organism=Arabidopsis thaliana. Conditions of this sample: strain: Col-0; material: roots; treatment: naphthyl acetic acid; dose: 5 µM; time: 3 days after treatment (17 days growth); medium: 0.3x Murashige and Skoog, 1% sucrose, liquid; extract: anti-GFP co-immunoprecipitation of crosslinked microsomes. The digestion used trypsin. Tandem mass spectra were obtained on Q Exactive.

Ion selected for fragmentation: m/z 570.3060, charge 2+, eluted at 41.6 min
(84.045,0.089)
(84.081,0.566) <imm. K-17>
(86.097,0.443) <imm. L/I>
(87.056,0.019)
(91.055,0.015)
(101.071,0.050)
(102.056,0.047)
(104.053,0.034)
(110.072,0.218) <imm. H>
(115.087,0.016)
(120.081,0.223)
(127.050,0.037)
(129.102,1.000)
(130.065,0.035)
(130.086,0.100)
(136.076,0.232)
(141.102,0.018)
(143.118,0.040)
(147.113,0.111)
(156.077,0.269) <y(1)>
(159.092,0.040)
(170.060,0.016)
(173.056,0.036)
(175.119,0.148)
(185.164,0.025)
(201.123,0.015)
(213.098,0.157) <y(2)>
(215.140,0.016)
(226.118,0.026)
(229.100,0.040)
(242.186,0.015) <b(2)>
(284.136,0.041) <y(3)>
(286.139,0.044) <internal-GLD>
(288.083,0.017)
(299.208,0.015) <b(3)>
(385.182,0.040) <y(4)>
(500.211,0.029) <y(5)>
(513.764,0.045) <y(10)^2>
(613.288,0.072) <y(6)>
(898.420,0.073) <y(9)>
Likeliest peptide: LKGLDIDTAGH
Estimated confidence: 99%
Elemental formula: C49H82N14O17
Theoretical neutral mass: 1138.5982 Da
Explained intensity: 45%
Bond coverage: 9 of 10
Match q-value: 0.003
Precursor neutral mass: 1138.597 Da